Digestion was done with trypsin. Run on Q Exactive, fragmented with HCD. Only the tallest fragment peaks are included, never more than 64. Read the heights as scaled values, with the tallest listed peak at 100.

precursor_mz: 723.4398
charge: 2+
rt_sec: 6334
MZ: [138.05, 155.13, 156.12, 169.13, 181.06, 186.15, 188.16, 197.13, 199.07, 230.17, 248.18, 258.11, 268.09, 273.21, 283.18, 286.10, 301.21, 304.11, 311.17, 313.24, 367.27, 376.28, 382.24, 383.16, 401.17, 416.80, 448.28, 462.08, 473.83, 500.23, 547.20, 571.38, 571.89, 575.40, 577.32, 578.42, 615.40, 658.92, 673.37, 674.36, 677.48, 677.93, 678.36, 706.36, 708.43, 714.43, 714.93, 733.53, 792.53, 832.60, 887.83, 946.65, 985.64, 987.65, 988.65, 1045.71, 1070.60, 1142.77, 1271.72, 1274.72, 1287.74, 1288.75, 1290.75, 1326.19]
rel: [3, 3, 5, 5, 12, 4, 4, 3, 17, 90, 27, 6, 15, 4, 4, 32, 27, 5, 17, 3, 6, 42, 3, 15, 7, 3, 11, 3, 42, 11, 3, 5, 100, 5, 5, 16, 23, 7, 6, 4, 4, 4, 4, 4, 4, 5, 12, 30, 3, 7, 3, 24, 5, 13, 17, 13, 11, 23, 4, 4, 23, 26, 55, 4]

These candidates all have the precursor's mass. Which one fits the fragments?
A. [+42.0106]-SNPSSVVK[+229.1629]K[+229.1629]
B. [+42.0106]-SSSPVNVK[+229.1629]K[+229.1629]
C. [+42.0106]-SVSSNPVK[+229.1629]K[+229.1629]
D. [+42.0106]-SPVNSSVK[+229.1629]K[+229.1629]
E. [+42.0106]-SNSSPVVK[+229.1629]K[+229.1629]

[+42.0106]-SSSPVNVK[+229.1629]K[+229.1629] (B).

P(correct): 99%
Fragment matches: internal PV-CO (169.13), internal PV (197.13), b2-H2O+ (199.07), cleaved tag (230.17), b3-H2O+ (286.10), b3+ (304.11), internal PVN (311.17), y1+ (376.28), b4-H2O+ (383.16), b4+ (401.17), y4++ (473.83), b5+ (500.23), y6++ (571.89), y7++ (615.40), y8++ (658.92), p-H2O++ (714.43), p-NH3++ (714.93), y2+ (733.53), y3+ (832.60), y4+ (946.65), y5+ (1045.71), b8+ (1070.60), y6+ (1142.77)